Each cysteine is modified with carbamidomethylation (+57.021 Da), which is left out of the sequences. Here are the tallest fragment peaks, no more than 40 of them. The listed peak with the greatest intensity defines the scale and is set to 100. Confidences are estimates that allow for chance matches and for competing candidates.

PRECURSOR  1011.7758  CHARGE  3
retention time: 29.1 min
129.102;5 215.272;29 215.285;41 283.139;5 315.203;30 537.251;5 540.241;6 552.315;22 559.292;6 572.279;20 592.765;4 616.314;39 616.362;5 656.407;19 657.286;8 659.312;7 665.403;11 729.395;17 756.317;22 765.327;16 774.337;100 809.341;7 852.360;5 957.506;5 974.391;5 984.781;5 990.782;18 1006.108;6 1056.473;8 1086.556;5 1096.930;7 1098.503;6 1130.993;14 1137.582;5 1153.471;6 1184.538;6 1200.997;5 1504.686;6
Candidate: SDKGRDDPGQQETDSSEDEDIIGPM[Oxidation]PAK
Est. probability: 0.90
Lower-ranked matches: none
Formula: C121H193N35O54S; Monoisotopic mass: 3032.3153 Da; Error: -3.2 ppm; Explained intensity: 62%; Cleavages seen: 13 of 27; From protein: GPALPP motifs-containing protein 1 (GPALPP1, Q8IXQ4); Measured neutral mass: 3032.306 Da; Order not shown by the fragments: S1-D6, P8-Q10, T13-D14, E17-D18, D20-I21, P24-M25, P26-K28
Fragment annotation: y1-H2O (129.102); int. PGQ (283.139); y3 (315.203); int. PGQQE (540.241); y6-CH4SO (552.315); y5 (559.292); b11 2+ (592.765); y6 (616.314); b12 2+ (657.286); b6 (659.312); y7-CH4SO (665.403); y7 (729.395); b14 2+ (765.327); b7 (774.337); b16 2+ (852.360); y9 (957.506); b18 2+ (974.391); parent-NH3 3+ (1006.108); b10 (1056.473); y10 (1086.556); y11-CH4SO (1137.582); b11 (1184.538); b22-NH3 2+ (1200.997); y14 (1504.686)

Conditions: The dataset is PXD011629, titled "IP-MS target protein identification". Antibody cross-linked to CNBr-activated Sepharose 4B, pull-down from membrane or nuclear extracts; target band excised from Coomassie-stained SDS-PAGE, in-gel digested; LC-MS/MS on Q Exactive or LTQ Orbitrap Velos. Sample details: material: SDS-PAGE gel band of immunoprecipitate; treatment: immunoprecipitation with monoclonal antibody; extract: antibody pull-down, in-gel digest. Digest: trypsin. The fragments were produced by HCD.